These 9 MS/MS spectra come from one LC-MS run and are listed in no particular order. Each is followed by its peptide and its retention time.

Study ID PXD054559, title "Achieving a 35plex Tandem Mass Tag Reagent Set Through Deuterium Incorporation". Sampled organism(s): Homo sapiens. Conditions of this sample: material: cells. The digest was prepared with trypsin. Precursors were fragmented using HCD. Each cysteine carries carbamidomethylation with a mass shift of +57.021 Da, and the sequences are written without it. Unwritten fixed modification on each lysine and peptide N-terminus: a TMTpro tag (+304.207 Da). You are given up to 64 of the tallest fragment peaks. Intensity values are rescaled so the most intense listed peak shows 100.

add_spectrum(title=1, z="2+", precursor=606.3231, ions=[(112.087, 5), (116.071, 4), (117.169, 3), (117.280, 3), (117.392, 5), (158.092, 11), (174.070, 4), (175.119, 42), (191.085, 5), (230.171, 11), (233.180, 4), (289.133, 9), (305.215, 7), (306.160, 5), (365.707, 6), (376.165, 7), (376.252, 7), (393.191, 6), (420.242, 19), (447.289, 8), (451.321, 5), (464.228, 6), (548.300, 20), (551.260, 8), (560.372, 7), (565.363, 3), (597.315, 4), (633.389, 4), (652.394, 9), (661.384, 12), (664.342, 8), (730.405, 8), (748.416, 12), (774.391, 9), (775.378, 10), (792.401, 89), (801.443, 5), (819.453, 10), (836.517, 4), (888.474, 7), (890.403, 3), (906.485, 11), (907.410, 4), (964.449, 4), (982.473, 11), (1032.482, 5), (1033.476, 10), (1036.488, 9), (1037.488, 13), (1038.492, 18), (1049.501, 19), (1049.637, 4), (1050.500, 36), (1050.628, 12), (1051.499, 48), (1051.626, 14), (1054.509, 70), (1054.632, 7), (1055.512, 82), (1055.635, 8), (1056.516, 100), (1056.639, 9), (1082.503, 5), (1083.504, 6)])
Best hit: DQLSASMR [secure, 99%]
Ion assignments: 175.12 y1; 306.16 y2; 393.19 y3; 464.23 y4; 551.26 y5; 664.34 y6; 792.40 y7; 420.24 b1; 548.30 b2; 661.38 b3; 748.42 b4; 819.45 b5; 906.49 b6; 158.09 y1-NH3; 289.13 y2-NH3; 376.17 y3-NH3; 774.39 y7-H2O; 775.38 y7-NH3; 730.41 b4-H2O; 801.44 b5-H2O; 888.47 b6-H2O; 633.39 a3; 597.32 parent-H2O(2+); 112.09 imm R-NH3; 305.22 intact tag
Eluted at 18.1 min

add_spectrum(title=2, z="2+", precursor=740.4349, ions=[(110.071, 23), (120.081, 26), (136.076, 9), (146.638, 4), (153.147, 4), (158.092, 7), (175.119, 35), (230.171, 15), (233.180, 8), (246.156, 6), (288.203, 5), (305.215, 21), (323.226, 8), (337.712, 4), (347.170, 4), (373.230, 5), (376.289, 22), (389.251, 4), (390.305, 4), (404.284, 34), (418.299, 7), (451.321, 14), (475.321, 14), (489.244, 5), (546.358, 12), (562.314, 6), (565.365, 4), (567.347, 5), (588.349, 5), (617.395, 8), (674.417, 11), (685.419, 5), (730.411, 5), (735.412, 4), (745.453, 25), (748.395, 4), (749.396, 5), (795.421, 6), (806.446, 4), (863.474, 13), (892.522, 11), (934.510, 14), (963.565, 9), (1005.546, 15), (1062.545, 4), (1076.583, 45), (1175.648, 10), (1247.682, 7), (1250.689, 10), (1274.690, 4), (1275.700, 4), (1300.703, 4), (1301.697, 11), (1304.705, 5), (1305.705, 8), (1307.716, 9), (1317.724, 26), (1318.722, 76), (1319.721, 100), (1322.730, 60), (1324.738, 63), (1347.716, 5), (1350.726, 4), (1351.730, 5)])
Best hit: VAAAGAFAQTLR [secure, 99%]
Ion assignments: 175.12 y1; 288.20 y2; 389.25 y3; 588.35 y5; 735.41 y6; 806.45 y7; 863.47 y8; 934.51 y9; 1005.55 y10; 1076.58 y11; 404.28 b1; 475.32 b2; 546.36 b3; 617.40 b4; 674.42 b5; 745.45 b6; 892.52 b7; 963.57 b8; 158.09 y1-NH3; 1175.65 b10-NH3; 376.29 a1; 347.17 internal FAQ; 120.08 imm F; 305.22 intact tag
Eluted at 53.7 min

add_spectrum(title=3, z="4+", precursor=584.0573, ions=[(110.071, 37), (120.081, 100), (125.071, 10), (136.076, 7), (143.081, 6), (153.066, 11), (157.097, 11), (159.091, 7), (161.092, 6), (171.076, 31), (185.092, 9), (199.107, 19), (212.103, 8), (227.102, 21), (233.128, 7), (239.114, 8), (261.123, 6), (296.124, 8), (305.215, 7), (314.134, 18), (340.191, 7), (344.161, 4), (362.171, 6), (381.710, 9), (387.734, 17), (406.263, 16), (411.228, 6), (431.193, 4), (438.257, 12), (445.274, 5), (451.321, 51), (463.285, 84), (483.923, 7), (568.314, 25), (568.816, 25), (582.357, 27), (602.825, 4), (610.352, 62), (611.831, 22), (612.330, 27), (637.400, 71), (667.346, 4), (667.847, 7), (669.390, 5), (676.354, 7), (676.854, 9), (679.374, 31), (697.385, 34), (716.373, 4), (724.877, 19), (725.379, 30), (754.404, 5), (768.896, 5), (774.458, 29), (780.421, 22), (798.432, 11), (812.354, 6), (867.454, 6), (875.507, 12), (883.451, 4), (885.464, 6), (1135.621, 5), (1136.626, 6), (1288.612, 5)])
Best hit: TGFSTSPESPYTHWK [secure, 99%]
Ion assignments: 451.32 y1; 637.40 y2; 774.46 y3; 387.73 y3(2+); 875.51 y4; 438.26 y4(2+); 1135.62 y6; 568.31 y6(2+); 611.83 y7(2+); 676.35 y8(2+); 724.88 y9(2+); 406.26 b1; 463.29 b2; 610.35 b3; 697.39 b4; 798.43 b5; 885.46 b6; 602.83 y7-H2O(2+); 667.35 y8-H2O(2+); 716.37 y9-NH3(2+); 445.27 b2-H2O; 679.37 b4-H2O; 780.42 b5-H2O; 867.45 b6-H2O; 582.36 a3; 669.39 a4; 157.10 internal SP-CO; 185.09 internal SP; 199.11 internal PE-CO; 227.10 internal PE; 233.13 internal PY-CO; 239.11 internal TH; 261.12 internal PY; 296.12 internal SPE-H2O; 314.13 internal SPE; 344.16 internal PYT-H2O; 362.17 internal PYT; 110.07 imm H; 120.08 imm F; 136.08 imm Y; 159.09 imm W; 305.22 intact tag; 568.82 y6(2+) 13C; 612.33 y7(2+) 13C; 676.85 y8(2+) 13C; 725.38 y9(2+) 13C; 1136.63 y6 13C
Eluted at 49.4 min

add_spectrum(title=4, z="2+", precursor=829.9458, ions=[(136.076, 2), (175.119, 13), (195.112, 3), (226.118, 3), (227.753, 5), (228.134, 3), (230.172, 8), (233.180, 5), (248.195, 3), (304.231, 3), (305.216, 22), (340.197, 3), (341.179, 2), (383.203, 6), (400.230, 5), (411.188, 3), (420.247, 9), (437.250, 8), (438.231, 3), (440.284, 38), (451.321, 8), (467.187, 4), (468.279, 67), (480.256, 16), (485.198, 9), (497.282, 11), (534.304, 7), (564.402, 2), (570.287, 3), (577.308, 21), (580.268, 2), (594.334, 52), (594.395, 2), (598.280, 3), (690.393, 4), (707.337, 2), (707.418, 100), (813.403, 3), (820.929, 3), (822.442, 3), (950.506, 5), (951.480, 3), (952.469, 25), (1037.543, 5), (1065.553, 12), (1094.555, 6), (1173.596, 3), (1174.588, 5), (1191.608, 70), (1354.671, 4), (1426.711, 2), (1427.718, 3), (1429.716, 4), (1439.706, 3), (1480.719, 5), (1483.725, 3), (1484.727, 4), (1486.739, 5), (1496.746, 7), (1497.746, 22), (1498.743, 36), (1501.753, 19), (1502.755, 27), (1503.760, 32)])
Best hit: YPGSGADLPPPQR [secure, 99%]
Ion assignments: 175.12 y1; 400.23 y3; 497.28 y4; 594.33 y5; 707.42 y6; 822.44 y7; 950.51 y9; 1037.54 y10; 1094.56 y11; 1191.61 y12; 468.28 b1; 952.47 b7; 1065.55 b8; 383.20 y3-NH3; 480.26 y4-NH3; 577.31 y5-NH3; 690.39 y6-NH3; 1173.60 y12-H2O; 1174.59 y12-NH3; 440.28 a1; 820.93 parent-H2O(2+); 195.11 internal PP; 226.12 internal PQ; 485.20 internal PGSGAD; 136.08 imm Y; 305.22 intact tag
Eluted at 26.5 min

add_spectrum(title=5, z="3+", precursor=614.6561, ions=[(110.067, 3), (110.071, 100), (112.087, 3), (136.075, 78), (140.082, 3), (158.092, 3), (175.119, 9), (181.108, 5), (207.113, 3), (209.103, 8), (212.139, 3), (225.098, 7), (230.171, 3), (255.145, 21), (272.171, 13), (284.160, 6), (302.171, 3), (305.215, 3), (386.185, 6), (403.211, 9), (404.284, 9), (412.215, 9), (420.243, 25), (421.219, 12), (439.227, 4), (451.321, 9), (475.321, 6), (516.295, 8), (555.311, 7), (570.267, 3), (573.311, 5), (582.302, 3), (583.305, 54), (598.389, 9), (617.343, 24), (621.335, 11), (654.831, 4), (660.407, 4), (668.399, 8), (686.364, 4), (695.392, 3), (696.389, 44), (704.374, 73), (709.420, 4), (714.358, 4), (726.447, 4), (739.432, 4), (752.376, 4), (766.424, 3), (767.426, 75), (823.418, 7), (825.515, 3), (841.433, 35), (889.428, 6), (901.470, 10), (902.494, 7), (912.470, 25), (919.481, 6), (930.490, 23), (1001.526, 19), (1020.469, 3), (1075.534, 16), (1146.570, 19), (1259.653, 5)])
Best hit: DYIAYAHSTIMPR [secure, 99%]
Ion assignments: 175.12 y1; 272.17 y2; 403.21 y3; 516.30 y4; 617.34 y5; 704.37 y6; 841.43 y7; 421.22 y7(2+); 912.47 y8; 1075.53 y9; 1146.57 y10; 1259.65 y11; 420.24 b1; 583.31 b2; 696.39 b3; 767.43 b4; 930.49 b5; 1001.53 b6; 158.09 y1-NH3; 255.15 y2-NH3; 386.19 y3-NH3; 686.36 y6-H2O; 823.42 y7-H2O; 412.22 y7-H2O(2+); 654.83 b9-H2O(2+); 555.31 a2; 668.40 a3; 739.43 a4; 902.49 a5; 181.11 internal AH-CO; 209.10 internal AH; 225.10 internal HS; 284.16 internal STI-H2O; 302.17 internal STI; 439.23 internal HSTI; 110.07 imm H; 112.09 imm R-NH3; 136.08 imm Y; 305.22 intact tag
Probable second peptide in the scan: MGQMAMGGAMGINNR/3 at m/z 614.96, with 573.31 y5; 621.34 b3; 752.38 b4; 889.43 y9; 1020.47 y10
Eluted at 49.4 min

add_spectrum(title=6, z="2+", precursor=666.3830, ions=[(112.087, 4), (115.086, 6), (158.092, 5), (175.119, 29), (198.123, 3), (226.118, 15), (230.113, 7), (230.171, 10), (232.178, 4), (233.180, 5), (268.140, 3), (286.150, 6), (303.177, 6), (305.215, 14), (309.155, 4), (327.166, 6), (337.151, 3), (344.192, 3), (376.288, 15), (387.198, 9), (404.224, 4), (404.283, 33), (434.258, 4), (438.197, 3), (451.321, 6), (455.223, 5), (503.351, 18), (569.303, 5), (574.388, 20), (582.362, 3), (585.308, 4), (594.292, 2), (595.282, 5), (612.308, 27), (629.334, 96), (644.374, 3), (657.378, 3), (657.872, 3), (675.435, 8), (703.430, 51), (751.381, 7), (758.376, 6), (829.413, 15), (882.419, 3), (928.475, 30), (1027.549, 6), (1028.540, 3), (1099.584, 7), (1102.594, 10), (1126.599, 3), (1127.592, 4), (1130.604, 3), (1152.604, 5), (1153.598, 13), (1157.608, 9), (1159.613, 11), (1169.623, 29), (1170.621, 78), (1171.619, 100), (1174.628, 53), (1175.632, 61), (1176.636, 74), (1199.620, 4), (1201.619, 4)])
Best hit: VVAEPQTQR [secure, 99%]
Ion assignments: 175.12 y1; 303.18 y2; 404.22 y3; 629.33 y5; 758.38 y6; 829.41 y7; 928.48 y8; 404.28 b1; 503.35 b2; 574.39 b3; 703.43 b4; 158.09 y1-NH3; 286.15 y2-NH3; 387.20 y3-NH3; 612.31 y5-NH3; 376.29 a1; 675.44 a4; 657.38 parent-H2O(2+); 657.87 parent-NH3(2+); 309.16 internal PQT-H2O; 327.17 internal PQT; 455.22 internal PQTQ; 112.09 imm R-NH3; 305.22 intact tag
Eluted at 16.1 min

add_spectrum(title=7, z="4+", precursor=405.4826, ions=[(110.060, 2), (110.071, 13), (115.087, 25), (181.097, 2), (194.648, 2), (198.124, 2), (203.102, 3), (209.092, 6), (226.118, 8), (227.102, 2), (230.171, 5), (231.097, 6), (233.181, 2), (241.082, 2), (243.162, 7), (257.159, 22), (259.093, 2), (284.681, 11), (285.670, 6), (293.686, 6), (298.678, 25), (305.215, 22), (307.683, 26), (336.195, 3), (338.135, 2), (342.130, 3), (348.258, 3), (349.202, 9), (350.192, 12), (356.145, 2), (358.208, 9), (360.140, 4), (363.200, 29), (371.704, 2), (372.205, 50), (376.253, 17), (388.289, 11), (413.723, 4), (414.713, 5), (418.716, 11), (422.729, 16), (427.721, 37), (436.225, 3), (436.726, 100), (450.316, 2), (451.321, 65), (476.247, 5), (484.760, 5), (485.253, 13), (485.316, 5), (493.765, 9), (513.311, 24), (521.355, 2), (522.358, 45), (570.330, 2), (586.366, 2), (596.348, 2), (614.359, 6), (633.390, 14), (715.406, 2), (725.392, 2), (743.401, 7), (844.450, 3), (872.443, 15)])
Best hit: AHTEEPQAK [secure, 99%]
Ion assignments: 451.32 y1; 522.36 y2; 376.25 b1; 513.31 b2; 257.16 b2(2+); 614.36 b3; 307.68 b3(2+); 743.40 b4; 372.21 b4(2+); 872.44 b5; 436.73 b5(2+); 485.25 b6(2+); 633.39 y3-NH3; 596.35 b3-H2O; 298.68 b3-H2O(2+); 725.39 b4-H2O; 363.20 b4-H2O(2+); 427.72 b5-H2O(2+); 476.25 b6-H2O(2+); 348.26 a1; 485.32 a2; 586.37 a3; 715.41 a4; 844.45 a5; 198.12 internal PQ-CO; 203.10 internal TE-CO; 209.09 internal EP-H2O; 226.12 internal PQ; 227.10 internal EP; 231.10 internal TE; 241.08 internal EE-H2O; 259.09 internal EE; 338.14 internal EEP-H2O; 342.13 internal TEE-H2O; 356.15 internal EEP; 360.14 internal TEE; 110.07 imm H; 305.22 intact tag
Eluted at 11.5 min

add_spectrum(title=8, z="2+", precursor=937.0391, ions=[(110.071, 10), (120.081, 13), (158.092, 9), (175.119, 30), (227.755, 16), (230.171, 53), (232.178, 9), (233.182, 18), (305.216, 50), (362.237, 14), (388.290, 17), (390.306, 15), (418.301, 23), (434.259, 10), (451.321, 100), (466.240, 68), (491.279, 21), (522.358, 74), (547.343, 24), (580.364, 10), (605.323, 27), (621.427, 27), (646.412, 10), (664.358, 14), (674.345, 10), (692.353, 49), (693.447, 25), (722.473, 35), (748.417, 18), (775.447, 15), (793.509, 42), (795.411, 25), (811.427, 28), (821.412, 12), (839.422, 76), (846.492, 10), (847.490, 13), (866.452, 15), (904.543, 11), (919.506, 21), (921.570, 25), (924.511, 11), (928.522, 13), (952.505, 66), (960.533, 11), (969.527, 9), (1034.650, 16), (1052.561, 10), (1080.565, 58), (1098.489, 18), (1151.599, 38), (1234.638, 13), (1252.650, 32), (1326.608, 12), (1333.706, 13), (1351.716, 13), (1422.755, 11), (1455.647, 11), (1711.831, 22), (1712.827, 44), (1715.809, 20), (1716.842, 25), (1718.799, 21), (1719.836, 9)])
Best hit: GENSFLQATVAK [secure, 99%]
Ion assignments: 451.32 y1; 522.36 y2; 621.43 y3; 722.47 y4; 793.51 y5; 921.57 y6; 1034.65 y7; 362.24 b1; 491.28 b2; 605.32 b3; 692.35 b4; 839.42 b5; 952.51 b6; 1080.57 b7; 1151.60 b8; 1252.65 b9; 1351.72 b10; 1422.76 b11; 904.54 y6-NH3; 674.35 b4-H2O; 821.41 b5-H2O; 1234.64 b9-H2O; 1333.71 b10-H2O; 664.36 a4; 811.43 a5; 924.51 a6; 928.52 parent-NH3(2+); 120.08 imm F; 305.22 intact tag
Eluted at 54.9 min

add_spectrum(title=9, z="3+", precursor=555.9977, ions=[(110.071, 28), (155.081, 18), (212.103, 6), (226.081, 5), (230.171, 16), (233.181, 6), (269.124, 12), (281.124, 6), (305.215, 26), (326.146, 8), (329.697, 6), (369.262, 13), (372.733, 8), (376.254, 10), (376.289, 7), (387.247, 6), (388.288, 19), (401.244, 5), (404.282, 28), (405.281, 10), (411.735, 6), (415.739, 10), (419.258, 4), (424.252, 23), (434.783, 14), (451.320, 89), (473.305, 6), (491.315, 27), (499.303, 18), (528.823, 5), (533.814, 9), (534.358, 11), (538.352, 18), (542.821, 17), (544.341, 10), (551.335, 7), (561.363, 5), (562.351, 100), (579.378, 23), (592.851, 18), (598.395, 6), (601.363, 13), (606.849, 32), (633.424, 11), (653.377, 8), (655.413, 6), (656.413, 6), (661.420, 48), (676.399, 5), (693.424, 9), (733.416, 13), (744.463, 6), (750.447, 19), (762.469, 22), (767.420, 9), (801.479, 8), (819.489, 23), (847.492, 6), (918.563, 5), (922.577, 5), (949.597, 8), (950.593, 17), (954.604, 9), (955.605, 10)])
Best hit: VSAVTGPGNQK [secure, 99%]
Ion assignments: 451.32 y1; 579.38 y2; 693.42 y3; 750.45 y4; 847.49 y5; 424.25 y5(2+); 404.28 b1; 491.32 b2; 562.35 b3; 661.42 b4; 762.47 b5; 819.49 b6; 676.40 y3-NH3; 733.42 y4-NH3; 415.74 y5-NH3(2+); 473.31 b2-H2O; 544.34 b3-H2O; 744.46 b5-H2O; 801.48 b6-H2O; 376.29 a1; 534.36 a3; 633.42 a4; 155.08 internal GP; 212.10 internal GPG; 269.12 internal PGN; 326.15 internal GPGN; 305.22 intact tag
Eluted at 26.5 min